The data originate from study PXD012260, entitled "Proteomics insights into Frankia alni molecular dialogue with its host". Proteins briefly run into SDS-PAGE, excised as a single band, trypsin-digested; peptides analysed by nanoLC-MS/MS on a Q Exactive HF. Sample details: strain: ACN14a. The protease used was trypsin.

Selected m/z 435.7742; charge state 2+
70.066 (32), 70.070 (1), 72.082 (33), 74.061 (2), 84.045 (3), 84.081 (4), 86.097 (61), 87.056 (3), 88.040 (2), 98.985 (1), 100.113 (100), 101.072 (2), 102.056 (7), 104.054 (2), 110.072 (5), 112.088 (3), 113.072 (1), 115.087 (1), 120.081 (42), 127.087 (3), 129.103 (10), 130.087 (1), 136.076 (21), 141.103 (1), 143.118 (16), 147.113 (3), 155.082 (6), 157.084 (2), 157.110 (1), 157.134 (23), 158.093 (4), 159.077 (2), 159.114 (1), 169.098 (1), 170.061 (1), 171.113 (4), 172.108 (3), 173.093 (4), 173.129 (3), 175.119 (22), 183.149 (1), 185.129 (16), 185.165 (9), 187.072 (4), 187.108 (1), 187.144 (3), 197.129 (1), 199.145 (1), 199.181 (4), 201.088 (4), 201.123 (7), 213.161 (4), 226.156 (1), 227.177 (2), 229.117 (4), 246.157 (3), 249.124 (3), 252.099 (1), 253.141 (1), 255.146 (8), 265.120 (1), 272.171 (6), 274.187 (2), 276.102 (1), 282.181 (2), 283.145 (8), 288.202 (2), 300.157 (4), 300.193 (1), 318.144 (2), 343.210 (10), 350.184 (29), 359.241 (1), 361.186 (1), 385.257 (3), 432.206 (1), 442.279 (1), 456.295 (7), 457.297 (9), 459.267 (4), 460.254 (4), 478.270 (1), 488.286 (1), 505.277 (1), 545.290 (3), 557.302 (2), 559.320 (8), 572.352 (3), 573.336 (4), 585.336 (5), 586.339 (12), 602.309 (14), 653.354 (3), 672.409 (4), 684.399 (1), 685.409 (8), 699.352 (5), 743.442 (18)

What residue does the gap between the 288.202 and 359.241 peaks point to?
Observed difference: 71.039. Matching residue: alanine (A). Residue mass: 71.037.

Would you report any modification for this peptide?
Modifications to report: none.

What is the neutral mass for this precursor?
That works out to 869.534 Da: (m/z − 1.00728) × 2.

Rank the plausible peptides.
TLTVPALR
Posterior probability: 95%
Alternatives: none found

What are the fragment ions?
* 70.066 = P immonium
* 72.082 = V immonium
* 74.061 = a1
* 86.097 = L/I immonium
* 112.088 = R-17 immonium
* 157.110 = y1-18
* 158.093 = y1-17
* 175.119 = y1
* 187.144 = a2
* 197.129 = b2-18
* 282.181 = internal-PAL
* 288.202 = y2
* 359.241 = y3
* 385.257 = y7^2+
* 456.295 = y4
Further peaks fit a co-eluting peptide: LSVLVGER (2+), giving b2 201.123, b3 300.193, y3 361.186, y4 460.254, y5 573.336, y6 672.409